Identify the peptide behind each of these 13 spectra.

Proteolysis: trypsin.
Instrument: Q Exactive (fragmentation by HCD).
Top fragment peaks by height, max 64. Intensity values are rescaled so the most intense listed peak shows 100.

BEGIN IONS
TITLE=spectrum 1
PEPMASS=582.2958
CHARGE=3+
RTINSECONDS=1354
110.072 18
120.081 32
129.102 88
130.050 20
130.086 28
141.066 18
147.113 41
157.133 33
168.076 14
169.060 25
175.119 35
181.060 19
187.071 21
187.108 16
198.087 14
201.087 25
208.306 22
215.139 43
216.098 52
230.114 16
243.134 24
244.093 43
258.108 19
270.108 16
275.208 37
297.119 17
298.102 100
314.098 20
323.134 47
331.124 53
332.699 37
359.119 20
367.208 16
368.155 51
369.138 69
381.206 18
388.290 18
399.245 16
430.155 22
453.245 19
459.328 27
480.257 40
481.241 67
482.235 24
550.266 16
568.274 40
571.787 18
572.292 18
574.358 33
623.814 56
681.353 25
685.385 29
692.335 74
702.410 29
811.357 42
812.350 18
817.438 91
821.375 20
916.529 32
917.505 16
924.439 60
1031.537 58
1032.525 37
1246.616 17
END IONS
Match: QGEAISQDVDQDALKK - 99%
Formula: C72H121N21O29
Precursor error: +1.0 ppm
Bonds covered: 9 of 15
Precursor neutral mass: 1743.866 Da
Order taken from the database: Q1-I5, S6-Q7, D8-V9
Marked peaks: y(1)-H2O = 129.102, y(1)-NH3 = 130.086, y(1) = 147.113, b(2)-H2O = 168.076, b(2)-NH3 = 169.060, internal GE = 187.071, internal SQ-H2O = 198.087, internal EA = 201.087, internal SQ = 216.098, internal QD = 244.093, internal GEA = 258.108, y(2) = 275.208, b(3)-H2O = 297.119, b(3)-NH3 = 298.102, internal SQD = 331.124, internal DQD = 359.119, b(4)-H2O = 368.155, b(4)-NH3 = 369.138, y(3) = 388.290, internal DQDA = 430.155, y(4) = 459.328, b(5)-H2O = 481.241, b(6)-H2O = 568.274, y(10)-NH3²⁺ = 571.787, y(10)-NH3²⁺ isotope = 572.292, y(5) = 574.358, y(11)²⁺ = 623.814, y(6)-NH3 = 685.385, y(6) = 702.410, b(8)-H2O = 811.357, b(8)-NH3 = 812.350, y(7) = 817.438, y(9) = 1031.537, y(11) = 1246.616

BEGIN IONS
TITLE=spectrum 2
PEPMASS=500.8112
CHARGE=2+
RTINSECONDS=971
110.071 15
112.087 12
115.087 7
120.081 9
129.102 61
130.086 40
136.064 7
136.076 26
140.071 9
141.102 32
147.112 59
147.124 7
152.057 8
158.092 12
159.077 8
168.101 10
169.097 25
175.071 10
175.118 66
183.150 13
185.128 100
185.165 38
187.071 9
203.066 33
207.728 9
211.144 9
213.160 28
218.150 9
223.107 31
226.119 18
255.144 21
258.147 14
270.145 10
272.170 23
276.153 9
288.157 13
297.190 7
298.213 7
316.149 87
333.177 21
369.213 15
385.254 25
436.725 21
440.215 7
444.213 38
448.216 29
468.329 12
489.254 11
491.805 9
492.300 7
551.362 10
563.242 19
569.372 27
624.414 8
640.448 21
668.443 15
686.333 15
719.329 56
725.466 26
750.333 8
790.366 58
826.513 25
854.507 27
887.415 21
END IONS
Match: RIVVTVGEK - 98%
Formula: C44H81N13O13
Precursor error: +0.2 ppm
Bonds covered: 5 of 8
Precursor neutral mass: 999.608 Da
Order taken from the database: R1-V4
Marked peaks: imm(R-NH3) = 112.087, y(1)-H2O = 129.102, y(1)-NH3 = 130.086, y(1) = 147.112, y(2)-H2O = 258.147, y(2) = 276.153, y(3)-NH3 = 316.149, y(3) = 333.177, b(4) = 468.329, prec-H2O²⁺ = 491.805, prec-NH3²⁺ = 492.300, b(5)-H2O = 551.362, b(5) = 569.372, a(6) = 640.448, b(6) = 668.443, b(7) = 725.466, y(8)-H2O = 826.513, b(8) = 854.507

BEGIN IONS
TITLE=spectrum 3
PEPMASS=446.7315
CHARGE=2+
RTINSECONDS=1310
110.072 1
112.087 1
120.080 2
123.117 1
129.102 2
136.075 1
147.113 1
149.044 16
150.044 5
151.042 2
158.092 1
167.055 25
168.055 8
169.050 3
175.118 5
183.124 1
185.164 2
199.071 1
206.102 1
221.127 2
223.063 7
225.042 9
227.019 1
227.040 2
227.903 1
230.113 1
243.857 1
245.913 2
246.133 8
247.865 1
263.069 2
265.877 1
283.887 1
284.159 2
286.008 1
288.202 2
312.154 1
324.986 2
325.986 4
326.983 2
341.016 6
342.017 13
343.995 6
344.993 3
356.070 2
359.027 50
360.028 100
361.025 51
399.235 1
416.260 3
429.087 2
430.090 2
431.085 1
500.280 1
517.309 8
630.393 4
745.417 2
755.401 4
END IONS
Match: M(+15.99)DLTQLR - 90%
Formula: C36H65N11O13S
Precursor error: +0.0 ppm
Bonds covered: 6 of 6
Precursor neutral mass: 891.448 Da
Order taken from the database: none
Marked peaks: imm(R-NH3) = 112.087, y(1)-NH3 = 158.092, y(1) = 175.118, b(2)-CH4SO = 199.071, b(2) = 263.069, y(2) = 288.202, b(3)-CH4SO = 312.154, y(3)-NH3 = 399.235, y(3) = 416.260, y(4)-NH3 = 500.280, y(4) = 517.309, y(5) = 630.393, y(6) = 745.417

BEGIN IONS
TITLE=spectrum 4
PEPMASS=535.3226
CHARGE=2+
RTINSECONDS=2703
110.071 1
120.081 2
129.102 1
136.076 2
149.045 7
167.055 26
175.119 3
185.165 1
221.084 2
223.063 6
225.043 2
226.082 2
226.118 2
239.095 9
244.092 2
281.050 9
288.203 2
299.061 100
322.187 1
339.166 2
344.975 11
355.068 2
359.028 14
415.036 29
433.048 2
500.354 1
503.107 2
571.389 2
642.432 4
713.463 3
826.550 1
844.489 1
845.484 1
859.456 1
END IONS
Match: ENLAAAIVLR - 90%
Formula: C47H84N14O14
Precursor error: +1.4 ppm
Bonds covered: 7 of 9
Precursor neutral mass: 1068.631 Da
Order taken from the database: E1-N2, I7-V8
Marked peaks: y(1) = 175.119, b(2)-H2O = 226.082, b(2) = 244.092, y(2) = 288.203, b(3)-H2O = 339.166, y(4) = 500.354, y(5) = 571.389, y(6) = 642.432, y(7) = 713.463, y(8) = 826.550

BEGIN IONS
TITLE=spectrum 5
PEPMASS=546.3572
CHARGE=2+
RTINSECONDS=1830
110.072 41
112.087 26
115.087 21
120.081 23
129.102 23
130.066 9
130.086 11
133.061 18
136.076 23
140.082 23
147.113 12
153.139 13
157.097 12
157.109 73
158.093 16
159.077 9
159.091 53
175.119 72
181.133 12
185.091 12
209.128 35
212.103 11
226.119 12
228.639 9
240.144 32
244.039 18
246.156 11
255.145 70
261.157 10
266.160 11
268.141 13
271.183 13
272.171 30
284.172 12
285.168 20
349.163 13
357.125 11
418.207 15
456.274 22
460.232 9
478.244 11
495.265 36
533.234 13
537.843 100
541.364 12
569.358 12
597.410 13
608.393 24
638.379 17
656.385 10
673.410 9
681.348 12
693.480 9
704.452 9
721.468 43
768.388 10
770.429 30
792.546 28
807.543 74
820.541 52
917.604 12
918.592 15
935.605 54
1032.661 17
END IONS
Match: RQPLLLVPR - 99%
Formula: C50H90N16O11
Precursor error: +2.1 ppm
Bonds covered: 7 of 8
Precursor neutral mass: 1090.700 Da
Order taken from the database: P3-L4
Marked peaks: imm(R-NH3) = 112.087, y(1)-H2O = 157.109, y(1)-NH3 = 158.093, y(1) = 175.119, internal QP = 226.119, y(2)-NH3 = 255.145, b(2)-NH3 = 268.141, y(2) = 272.171, b(2) = 285.168, prec-NH3²⁺ = 537.843, y(5) = 597.410, b(5) = 608.393, a(6) = 693.480, b(6)-NH3 = 704.452, b(6) = 721.468, a(7) = 792.546, y(7) = 807.543, b(7) = 820.541, b(8) = 917.604, y(8) = 935.605

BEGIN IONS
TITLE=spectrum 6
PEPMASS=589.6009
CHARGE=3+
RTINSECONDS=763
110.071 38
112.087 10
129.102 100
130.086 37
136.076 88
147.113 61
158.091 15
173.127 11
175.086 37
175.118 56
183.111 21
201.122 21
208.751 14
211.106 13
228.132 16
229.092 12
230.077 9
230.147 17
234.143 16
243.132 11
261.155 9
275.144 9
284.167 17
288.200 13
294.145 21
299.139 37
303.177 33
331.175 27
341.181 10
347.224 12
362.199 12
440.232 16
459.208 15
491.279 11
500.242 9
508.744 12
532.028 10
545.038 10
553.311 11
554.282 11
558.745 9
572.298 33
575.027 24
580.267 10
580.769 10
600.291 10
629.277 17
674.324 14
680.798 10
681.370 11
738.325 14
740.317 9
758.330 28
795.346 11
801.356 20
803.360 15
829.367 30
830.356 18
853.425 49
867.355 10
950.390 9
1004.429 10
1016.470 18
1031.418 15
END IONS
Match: LNDKEYHESIDEM(+15.99)K - 99%
Formula: C74H115N19O29S
Precursor error: -1.1 ppm
Bonds covered: 7 of 13
Precursor neutral mass: 1765.781 Da
Order taken from the database: L1-N2, D3-E5, H7-E8, I10-E12
Marked peaks: imm(H) = 110.071, y(1)-H2O = 129.102, y(1)-NH3 = 130.086, imm(Y) = 136.076, y(1) = 147.113, b(2)-NH3 = 211.106, b(2) = 228.132, y(2)-CH4SO = 230.147, y(2) = 294.145, b(9)²⁺ = 558.745, a(5) = 572.298, b(5) = 600.291, y(6)-CH4SO = 674.324, y(6) = 738.325, y(8) = 1004.429

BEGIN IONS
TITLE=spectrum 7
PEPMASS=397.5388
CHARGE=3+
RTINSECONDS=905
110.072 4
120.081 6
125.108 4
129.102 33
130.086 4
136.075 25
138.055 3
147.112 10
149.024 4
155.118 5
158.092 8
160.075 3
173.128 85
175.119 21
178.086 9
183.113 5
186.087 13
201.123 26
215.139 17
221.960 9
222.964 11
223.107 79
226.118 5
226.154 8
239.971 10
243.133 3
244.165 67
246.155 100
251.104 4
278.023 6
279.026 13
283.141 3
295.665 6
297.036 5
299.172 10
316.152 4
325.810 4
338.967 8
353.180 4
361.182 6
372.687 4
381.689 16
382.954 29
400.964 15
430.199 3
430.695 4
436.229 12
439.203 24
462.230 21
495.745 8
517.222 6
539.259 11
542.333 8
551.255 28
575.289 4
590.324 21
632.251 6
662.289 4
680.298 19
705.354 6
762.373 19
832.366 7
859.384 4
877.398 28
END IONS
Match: LSLDGDKTDAR - 99%
Formula: C48H83N15O20
Precursor error: +0.6 ppm
Bonds covered: 10 of 10
Precursor neutral mass: 1189.595 Da
Order taken from the database: none
Marked peaks: y(1)-NH3 = 158.092, a(2) = 173.128, y(1) = 175.119, b(2)-H2O = 183.113, b(2) = 201.123, y(4)-NH3²⁺ = 223.107, y(2) = 246.155, y(5)²⁺ = 295.665, internal SLD = 316.152, y(6)²⁺ = 353.180, y(3) = 361.182, y(7)-H2O²⁺ = 372.687, y(7)²⁺ = 381.689, y(8)-H2O²⁺ = 430.199, y(8)-NH3²⁺ = 430.695, y(8)²⁺ = 439.203, y(4) = 462.230, y(9)²⁺ = 495.745, y(10)²⁺ = 539.259, y(5) = 590.324, y(6) = 705.354, y(7) = 762.373, y(8)-H2O = 859.384, y(8) = 877.398

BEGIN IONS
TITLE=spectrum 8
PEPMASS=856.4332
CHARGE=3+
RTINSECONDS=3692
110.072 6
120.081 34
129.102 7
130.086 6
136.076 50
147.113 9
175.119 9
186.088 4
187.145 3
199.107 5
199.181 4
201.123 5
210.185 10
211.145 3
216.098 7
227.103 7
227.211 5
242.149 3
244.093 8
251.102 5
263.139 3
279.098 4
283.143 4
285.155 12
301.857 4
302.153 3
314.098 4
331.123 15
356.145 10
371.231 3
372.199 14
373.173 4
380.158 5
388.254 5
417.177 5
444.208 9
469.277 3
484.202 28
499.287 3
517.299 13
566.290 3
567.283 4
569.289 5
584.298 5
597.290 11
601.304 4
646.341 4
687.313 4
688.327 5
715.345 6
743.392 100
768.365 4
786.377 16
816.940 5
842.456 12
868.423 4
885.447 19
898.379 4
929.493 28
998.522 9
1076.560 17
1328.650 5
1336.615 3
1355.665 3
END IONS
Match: VGQLADMAVLSQDYFSVPEEQIK - 99%
Formula: C114H179N27O38S
Precursor error: +5.9 ppm
Bonds covered: 16 of 22
Precursor neutral mass: 2566.278 Da
Order taken from the database: V1-Q3, L4-A5, S11-D13, Q21-I22
Marked peaks: imm(F) = 120.081, a(2) = 129.102, y(1)-NH3 = 130.086, imm(Y) = 136.076, y(1) = 147.113, internal GQ = 186.088, internal PE-CO = 199.107, internal LS = 201.123, internal SQ = 216.098, internal PE = 227.103, internal QL = 242.149, internal QD = 244.093, internal DY-CO = 251.102, internal DY = 279.098, b(3) = 285.155, internal MAV = 302.153, internal SQD = 331.123, internal PEE = 356.145, y(3)-NH3 = 371.231, y(6)²⁺ = 372.199, y(3) = 388.254, internal DMAV = 417.177, internal LSQD = 444.208, b(5) = 469.277, internal PEEQ = 484.202, y(4)-H2O = 499.287, y(4) = 517.299, b(6)-H2O = 566.290, b(6)-NH3 = 567.283, b(6) = 584.298, internal PEEQI = 597.290, y(5) = 646.341, b(7) = 715.345, y(6) = 743.392, b(8)-H2O = 768.365, b(8) = 786.377, y(7) = 842.456, b(9)-NH3 = 868.423, b(9) = 885.447, y(8) = 929.493, b(10) = 998.522, y(9) = 1076.560, b(13) = 1328.650

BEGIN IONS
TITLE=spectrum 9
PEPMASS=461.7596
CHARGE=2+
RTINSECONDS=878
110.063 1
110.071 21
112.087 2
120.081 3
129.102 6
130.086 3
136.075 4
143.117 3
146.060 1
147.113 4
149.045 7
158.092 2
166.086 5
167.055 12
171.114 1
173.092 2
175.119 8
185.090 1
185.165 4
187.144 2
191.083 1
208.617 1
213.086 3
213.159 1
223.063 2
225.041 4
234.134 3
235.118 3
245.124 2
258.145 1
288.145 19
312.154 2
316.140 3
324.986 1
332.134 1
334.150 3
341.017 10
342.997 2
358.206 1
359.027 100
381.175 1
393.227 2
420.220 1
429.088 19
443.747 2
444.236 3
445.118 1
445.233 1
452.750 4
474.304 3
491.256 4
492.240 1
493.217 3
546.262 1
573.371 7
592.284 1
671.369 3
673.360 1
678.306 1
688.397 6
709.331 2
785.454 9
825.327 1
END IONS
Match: HPDVVLSR - 99%
Formula: C40H67N13O12
Precursor error: +1.6 ppm
Bonds covered: 5 of 7
Precursor neutral mass: 921.505 Da
Order taken from the database: V5-S7
Marked peaks: imm(H) = 110.071, imm(R-NH3) = 112.087, y(1)-NH3 = 158.092, y(1) = 175.119, b(2) = 235.118, y(2)-NH3 = 245.124, internal PDV = 312.154, b(3)-H2O = 332.134, y(3)-NH3 = 358.206, y(7)²⁺ = 393.227, prec-H2O²⁺ = 452.750, y(4) = 474.304, y(5) = 573.371, y(6)-NH3 = 671.369, y(6) = 688.397, y(7) = 785.454

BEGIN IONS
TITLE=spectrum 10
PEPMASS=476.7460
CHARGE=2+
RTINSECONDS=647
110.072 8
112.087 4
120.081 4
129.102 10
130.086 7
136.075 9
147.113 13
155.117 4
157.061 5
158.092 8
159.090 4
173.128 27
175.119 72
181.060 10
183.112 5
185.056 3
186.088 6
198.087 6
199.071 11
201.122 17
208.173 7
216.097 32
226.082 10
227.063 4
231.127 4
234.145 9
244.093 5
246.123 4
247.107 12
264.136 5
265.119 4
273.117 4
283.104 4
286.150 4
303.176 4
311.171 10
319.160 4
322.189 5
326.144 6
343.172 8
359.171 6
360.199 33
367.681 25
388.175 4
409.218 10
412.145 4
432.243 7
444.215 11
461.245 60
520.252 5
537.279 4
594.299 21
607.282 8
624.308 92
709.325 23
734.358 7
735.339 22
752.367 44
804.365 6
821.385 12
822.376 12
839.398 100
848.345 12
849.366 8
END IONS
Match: ISQYTGQR - 99%
Formula: C40H65N13O14
Precursor error: +0.1 ppm
Bonds covered: 7 of 7
Precursor neutral mass: 951.477 Da
Order taken from the database: none
Marked peaks: imm(R-NH3) = 112.087, imm(Y) = 136.075, y(1)-NH3 = 158.092, a(2) = 173.128, y(1) = 175.119, b(2)-H2O = 183.112, internal GQ = 186.088, internal SQ-H2O = 198.087, b(2) = 201.122, internal SQ = 216.097, y(4)²⁺ = 231.127, internal YT-H2O = 247.107, internal YT = 265.119, y(2)-NH3 = 286.150, y(2) = 303.176, b(3)-H2O = 311.171, y(3)-NH3 = 343.172, y(3) = 360.199, y(6)-H2O²⁺ = 367.681, y(4)-NH3 = 444.215, y(4) = 461.245, y(5)-NH3 = 607.282, y(5) = 624.308, y(6)-H2O = 734.358, y(6)-NH3 = 735.339, y(6) = 752.367, y(7)-H2O = 821.385, y(7)-NH3 = 822.376, y(7) = 839.398

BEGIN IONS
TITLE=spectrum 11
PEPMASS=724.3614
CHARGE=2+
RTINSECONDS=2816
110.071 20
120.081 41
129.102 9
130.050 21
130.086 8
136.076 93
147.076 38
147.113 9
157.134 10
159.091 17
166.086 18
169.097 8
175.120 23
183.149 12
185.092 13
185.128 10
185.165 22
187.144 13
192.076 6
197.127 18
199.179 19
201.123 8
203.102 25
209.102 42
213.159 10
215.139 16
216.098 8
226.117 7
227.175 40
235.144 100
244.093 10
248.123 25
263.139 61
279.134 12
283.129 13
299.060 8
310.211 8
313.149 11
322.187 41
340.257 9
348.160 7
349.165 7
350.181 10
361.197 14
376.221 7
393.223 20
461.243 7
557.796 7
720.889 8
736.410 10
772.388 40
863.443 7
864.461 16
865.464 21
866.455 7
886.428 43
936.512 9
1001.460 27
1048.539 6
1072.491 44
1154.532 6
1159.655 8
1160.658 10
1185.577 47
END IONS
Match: YVIADNPQWWR - 99%
Formula: C69H94N18O17
Precursor error: +2.6 ppm
Bonds covered: 7 of 10
Precursor neutral mass: 1446.708 Da
Order taken from the database: Y1-V2, P7-W9
Marked peaks: imm(Y) = 136.076, internal IA-CO = 157.134, imm(W) = 159.091, y(1) = 175.120, internal IA = 185.128, internal VI-CO = 185.165, internal VI = 213.159, internal PQ = 226.117, a(2) = 235.144, b(2) = 263.139, y(2) = 361.197, b(3) = 376.221, y(5) = 772.388, y(6) = 886.428, y(7) = 1001.460, y(8) = 1072.491, y(9) = 1185.577

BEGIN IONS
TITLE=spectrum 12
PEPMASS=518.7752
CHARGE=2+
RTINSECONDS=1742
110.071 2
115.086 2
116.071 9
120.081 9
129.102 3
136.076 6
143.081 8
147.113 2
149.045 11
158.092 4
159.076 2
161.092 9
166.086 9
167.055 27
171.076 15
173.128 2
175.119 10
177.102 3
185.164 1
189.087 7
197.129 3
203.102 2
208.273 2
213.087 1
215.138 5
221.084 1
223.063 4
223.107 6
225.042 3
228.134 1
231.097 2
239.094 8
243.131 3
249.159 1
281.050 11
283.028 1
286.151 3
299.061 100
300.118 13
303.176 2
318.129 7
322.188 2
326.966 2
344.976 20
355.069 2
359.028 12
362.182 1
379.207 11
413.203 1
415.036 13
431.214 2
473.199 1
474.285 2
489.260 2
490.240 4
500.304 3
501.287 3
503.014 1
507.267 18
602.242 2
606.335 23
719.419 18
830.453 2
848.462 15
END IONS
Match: STELVQGFR - 99%
Formula: C45H73N13O15
Precursor error: +0.9 ppm
Bonds covered: 7 of 8
Precursor neutral mass: 1035.536 Da
Order taken from the database: S1-T2
Marked peaks: imm(F) = 120.081, y(1)-NH3 = 158.092, a(2) = 161.092, b(2)-H2O = 171.076, y(1) = 175.119, b(2) = 189.087, b(3)-H2O = 300.118, b(3) = 318.129, y(2) = 322.188, y(3)-NH3 = 362.182, y(3) = 379.207, b(4)-H2O = 413.203, b(4) = 431.214, y(4)-NH3 = 490.240, y(4) = 507.267, y(5) = 606.335, y(6) = 719.419, y(7)-H2O = 830.453, y(7) = 848.462

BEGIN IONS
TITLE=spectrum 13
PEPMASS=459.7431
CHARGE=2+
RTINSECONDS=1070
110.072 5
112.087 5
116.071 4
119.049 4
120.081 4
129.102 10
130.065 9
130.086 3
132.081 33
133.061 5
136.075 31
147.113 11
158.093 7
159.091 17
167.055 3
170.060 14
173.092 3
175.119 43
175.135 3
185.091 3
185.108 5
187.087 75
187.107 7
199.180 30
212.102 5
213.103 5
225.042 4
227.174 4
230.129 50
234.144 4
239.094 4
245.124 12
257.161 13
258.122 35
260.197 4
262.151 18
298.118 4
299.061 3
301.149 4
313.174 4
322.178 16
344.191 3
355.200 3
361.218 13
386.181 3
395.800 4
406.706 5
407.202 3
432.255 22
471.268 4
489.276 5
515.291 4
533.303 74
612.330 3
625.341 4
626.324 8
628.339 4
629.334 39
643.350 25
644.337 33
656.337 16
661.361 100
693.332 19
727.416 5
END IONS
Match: AWQTAVSR - 99%
Formula: C40H63N13O12
Precursor error: -0.3 ppm
Bonds covered: 6 of 7
Precursor neutral mass: 917.472 Da
Order taken from the database: A1-W2
Marked peaks: imm(R-NH3) = 112.087, y(1)-NH3 = 158.093, imm(W) = 159.091, internal TA = 173.092, y(1) = 175.119, internal VS = 187.107, a(2) = 230.129, y(2)-NH3 = 245.124, b(2) = 258.122, y(2) = 262.151, internal QTA = 301.149, y(6)-H2O²⁺ = 322.178, y(3)-NH3 = 344.191, y(3) = 361.218, b(3) = 386.181, y(4) = 432.255, y(5)-H2O = 515.291, y(5) = 533.303, y(6)-H2O = 643.350, y(6)-NH3 = 644.337, y(6) = 661.361